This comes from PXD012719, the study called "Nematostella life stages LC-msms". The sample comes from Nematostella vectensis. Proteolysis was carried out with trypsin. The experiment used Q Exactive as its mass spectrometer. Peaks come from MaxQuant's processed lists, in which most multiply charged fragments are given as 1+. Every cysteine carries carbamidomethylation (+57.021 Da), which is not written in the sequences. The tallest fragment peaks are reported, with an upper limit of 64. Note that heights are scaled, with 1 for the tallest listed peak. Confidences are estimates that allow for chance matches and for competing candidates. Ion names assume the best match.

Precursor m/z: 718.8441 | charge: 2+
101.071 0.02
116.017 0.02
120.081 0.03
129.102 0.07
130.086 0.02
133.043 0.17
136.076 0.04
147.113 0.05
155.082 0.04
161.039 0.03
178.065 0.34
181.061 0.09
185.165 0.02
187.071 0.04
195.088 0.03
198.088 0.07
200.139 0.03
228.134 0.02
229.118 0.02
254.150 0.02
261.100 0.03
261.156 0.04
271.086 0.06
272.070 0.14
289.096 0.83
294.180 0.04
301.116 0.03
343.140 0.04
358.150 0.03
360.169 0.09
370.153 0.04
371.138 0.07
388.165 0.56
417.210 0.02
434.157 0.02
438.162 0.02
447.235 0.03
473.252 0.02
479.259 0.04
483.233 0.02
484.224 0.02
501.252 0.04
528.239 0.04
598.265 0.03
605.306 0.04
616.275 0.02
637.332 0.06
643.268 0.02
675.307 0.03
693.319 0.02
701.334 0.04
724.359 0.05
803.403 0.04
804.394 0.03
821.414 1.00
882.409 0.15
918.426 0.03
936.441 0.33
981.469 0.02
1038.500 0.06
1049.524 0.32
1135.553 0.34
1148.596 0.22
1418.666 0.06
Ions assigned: 101.071 = Imm-Q | 120.081 = Imm-F | 129.102 = y(1)-H2O | 130.086 = y(1)-NH3 | 133.043 = a(1) | 147.113 = y(1) | 200.139 = internal QV-CO | 228.134 = internal QV | 229.118 = internal ID | 261.100 = a(2) | 271.086 = b(2)-H2O | 272.070 = b(2)-NH3 | 289.096 = b(2) | 294.180 = y(2) | 360.169 = a(3) | 370.153 = b(3)-H2O | 371.138 = b(3)-NH3 | 388.165 = b(3) | 473.252 = a(4) | 479.259 = y(4) | 483.233 = b(4)-H2O | 484.224 = b(4)-NH3 | 501.252 = b(4) | 528.239 = internal PSGTGQ | 598.265 = b(5)-H2O | 616.275 = b(5) | 637.332 = y(6) | 724.359 = y(7) | 803.403 = y(8)-H2O | 804.394 = y(8)-NH3 | 821.414 = y(8) | 918.426 = y(9)-H2O | 936.441 = y(9) | 1049.524 = y(10) | 1148.596 = y(11)
Peptide call: CQVIDPSGTGQFK (confident, 99%)
PTMs: only the fixed ones
Monoisotopic mass: 1435.6766 Da
Mass error: -2.0 ppm
Source protein: EF-hand domain-containing protein (NEMVEDRAFT_v1g209417, A7SAV1)
Protein positions: 141-153
Precursor neutral mass: 1435.674 Da
Peptide ends: one end was not made by the enzyme
Stretches of unproven order: C1-Q2, G8-T9, G10-Q11